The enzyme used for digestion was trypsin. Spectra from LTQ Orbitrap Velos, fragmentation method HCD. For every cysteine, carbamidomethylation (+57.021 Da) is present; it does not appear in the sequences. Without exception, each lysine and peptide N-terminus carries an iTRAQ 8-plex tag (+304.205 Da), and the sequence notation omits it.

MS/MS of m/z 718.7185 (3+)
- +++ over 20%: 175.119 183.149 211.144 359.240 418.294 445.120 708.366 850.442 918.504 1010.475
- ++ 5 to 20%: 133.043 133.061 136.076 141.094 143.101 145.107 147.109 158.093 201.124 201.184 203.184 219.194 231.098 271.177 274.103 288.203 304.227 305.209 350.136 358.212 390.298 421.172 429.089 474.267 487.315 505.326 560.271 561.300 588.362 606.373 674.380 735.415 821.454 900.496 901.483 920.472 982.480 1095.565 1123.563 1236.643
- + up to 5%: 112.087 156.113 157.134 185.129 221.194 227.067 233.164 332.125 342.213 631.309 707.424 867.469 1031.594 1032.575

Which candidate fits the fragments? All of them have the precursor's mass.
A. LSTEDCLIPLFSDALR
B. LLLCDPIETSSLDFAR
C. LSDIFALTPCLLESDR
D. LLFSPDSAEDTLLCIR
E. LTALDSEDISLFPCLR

Candidate A, LSTEDCLIPLFSDALR. Count the b and y ions that match: 17 for A, 3 for B, 3 for C, 5 for D and 3 for E.

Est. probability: 0.99
Marked peaks:
175.119 y1 +R
288.203 y2 +L
359.240 y3 +A
474.267 y4 +D
561.300 y5 +S
708.366 y6 +F
821.454 y7 +L
918.504 y8 +P
1031.594 y9 +I
418.294 b1 +L
505.326 b2 +S
606.373 b3 +T
735.415 b4 +E
850.442 b5 +D
1010.475 b6 +C
1123.563 b7 +L
1236.643 b8 +I
158.093 y1-17
271.177 y2-17
342.213 y3-17
900.496 y8-18
901.483 y8-17
487.315 b2-18
588.362 b3-18
390.298 a1
707.424 a4
982.480 a6
1095.565 a7
157.134 int. AL-28
183.149 int. IP-28
185.129 int. AL
211.144 int. IP
231.098 int. TE
274.103 int. SDA
332.125 int. FSD-18
350.136 int. FSD
358.212 int. PLF
421.172 int. FSDA
560.271 int. PLFSD
631.309 int. PLFSDA
112.087 immonium R-17
133.043 immonium C(cam)
305.209 whole tag